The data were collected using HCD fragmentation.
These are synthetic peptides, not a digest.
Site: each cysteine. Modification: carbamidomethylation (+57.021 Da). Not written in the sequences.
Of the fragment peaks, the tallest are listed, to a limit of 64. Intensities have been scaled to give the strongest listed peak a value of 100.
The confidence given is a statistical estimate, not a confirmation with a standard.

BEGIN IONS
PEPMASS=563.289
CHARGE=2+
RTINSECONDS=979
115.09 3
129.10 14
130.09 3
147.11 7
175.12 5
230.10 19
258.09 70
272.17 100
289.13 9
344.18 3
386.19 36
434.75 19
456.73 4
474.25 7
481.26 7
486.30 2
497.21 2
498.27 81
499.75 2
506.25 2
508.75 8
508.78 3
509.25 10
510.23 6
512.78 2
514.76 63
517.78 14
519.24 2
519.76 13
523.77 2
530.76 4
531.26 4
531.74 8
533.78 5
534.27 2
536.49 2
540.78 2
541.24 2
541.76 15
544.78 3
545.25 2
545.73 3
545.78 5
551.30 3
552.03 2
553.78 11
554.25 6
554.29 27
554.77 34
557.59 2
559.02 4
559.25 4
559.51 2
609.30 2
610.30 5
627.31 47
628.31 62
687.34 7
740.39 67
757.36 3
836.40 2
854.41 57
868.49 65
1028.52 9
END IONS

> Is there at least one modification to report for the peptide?
No, none.

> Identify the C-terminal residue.
R, arginine.

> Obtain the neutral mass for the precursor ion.
Neutral mass: 1124.563 Da; formula: (m/z − 1.00728) × 2.

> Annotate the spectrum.
175.12 y1; 230.10 a2; 258.09 b2; 272.17 y2; 289.13 internal-CK; 386.19 b3; 434.75 y7^2; 481.26 b4-18; 498.27 y4; 506.25 y8-17^2; 514.76 y8^2; 531.26 internal-CKLE; 554.77 precursor-17^2; 609.30 y5-18; 610.30 b5-18; 627.31 y5; 628.31 b5; 740.39 y6; 836.40 b7-18; 854.41 b7; 868.49 y7; 1028.52 y8

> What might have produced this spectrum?
#1 PCKLEPEPR 0.99

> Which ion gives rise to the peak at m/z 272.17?
The peak at m/z 272.17 comes from y2, that is, the last 2 residues (PR), charge 1+.

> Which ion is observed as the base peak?
The peak at m/z 272.17 belongs to y2, i.e. the last 2 residues (PR), charge 1+.

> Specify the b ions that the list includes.
b2, b3, b5 and b7.

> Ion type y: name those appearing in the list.
y1, y2, y4, y5, y6, y7 and y8.